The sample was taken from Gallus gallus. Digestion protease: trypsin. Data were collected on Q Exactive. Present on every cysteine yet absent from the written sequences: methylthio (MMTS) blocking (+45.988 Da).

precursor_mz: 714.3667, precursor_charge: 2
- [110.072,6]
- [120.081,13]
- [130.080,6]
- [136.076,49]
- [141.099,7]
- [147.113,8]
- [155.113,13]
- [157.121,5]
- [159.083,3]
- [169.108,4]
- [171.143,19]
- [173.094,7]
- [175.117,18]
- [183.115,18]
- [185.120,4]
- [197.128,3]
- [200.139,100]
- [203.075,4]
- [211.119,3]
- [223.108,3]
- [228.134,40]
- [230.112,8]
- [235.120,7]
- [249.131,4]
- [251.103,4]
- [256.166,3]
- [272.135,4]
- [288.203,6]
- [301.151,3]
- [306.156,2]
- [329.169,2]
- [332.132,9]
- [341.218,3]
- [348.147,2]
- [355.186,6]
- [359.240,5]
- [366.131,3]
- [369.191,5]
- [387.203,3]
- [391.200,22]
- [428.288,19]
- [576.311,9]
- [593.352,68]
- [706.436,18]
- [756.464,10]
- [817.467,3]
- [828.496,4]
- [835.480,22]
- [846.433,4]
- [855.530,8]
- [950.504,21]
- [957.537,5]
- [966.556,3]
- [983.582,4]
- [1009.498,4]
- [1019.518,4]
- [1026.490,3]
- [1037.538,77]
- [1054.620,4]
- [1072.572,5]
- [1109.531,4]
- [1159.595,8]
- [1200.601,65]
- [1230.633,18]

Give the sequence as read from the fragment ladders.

With m/z 714.3667 and charge 2+, the precursor has a neutral mass of 1426.719 Da.

For the y series, read from the C-terminus and start from water plus a proton (19.018):
y1 175.117: +156.099 = R
y2 288.203: +113.086 = L/I
y3 359.240: +71.037 = A
y5 593.352: +234.112 = possibly A + Y, or F + S, or H + P
y6 706.436: +113.084 = L/I
y7 835.480: +129.044 = E
y8 950.504: +115.024 = D
y9 1037.538: +87.034 = S
y10 1200.601: +163.063 = Y
From: last y ion; to: whole peptide (MH+); difference: 227.13 = possibly A + R, or L/I + N, or Q + V

b-ion series, N-terminus onward, starting at 1.007 (a proton):
b2 228.134: +227.127 = possibly A + R, or L/I + N, or Q + V
b3 391.200: +163.066 = Y

The steps fix <gap 227.127>YSDEL<gap 234.112>ALR, where a mass stands for residues that they leave open. L stands for leucine or isoleucine, which have the same mass.

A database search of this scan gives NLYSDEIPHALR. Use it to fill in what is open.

- NL: calculated 227.127, observed 227.127
- PH: calculated 234.112, observed 234.112
Calculated mass 1426.720 Da; observed 1426.719 Da.

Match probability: 0.99
Assigned peaks: 175.117 y1; 288.203 y2; 359.240 y3; 593.352 y5; 706.436 y6; 835.480 y7; 950.504 y8; 1037.538 y9; 1200.601 y10; 228.134 b2; 391.200 b3; 817.467 y7-H2O; 1019.518 y9-H2O; 200.139 a2; 223.108 int YS-CO; 235.120 int PH; 251.103 int YS; 306.156 int PHA; 366.131 int YSD; 110.072 imm H; 136.076 imm Y